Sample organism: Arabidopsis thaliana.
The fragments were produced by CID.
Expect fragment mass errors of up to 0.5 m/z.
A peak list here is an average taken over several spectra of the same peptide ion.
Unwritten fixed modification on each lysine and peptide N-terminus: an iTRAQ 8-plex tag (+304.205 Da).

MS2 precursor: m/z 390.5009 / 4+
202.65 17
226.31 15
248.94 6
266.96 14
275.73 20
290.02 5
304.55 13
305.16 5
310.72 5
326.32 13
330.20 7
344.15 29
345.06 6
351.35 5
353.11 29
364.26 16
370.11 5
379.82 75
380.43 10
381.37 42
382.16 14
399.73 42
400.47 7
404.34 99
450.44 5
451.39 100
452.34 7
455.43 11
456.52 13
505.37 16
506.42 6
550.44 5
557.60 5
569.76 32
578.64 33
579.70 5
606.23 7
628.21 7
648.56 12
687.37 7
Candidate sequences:
1. VPFLFTVK (prob. 0.99)
Modifications: only the fixed ones
Calculated mass: 1557.9744 Da
Cleavages seen: 6 of 7
Order not fixed by the main ion series: P2-F3
Assigned peaks: 226.31: y(1) 2+, 275.73: y(2) 2+, 326.32: y(3) 2+, 381.37: b(4) 2+, 399.73: y(4) 2+, 404.34: b(1), 451.39: y(1), 452.34: y(1) isotope, 456.52: y(5) 2+, 505.37: b(6) 2+, 550.44: y(2), 578.64: y(7) 2+, 648.56: b(3)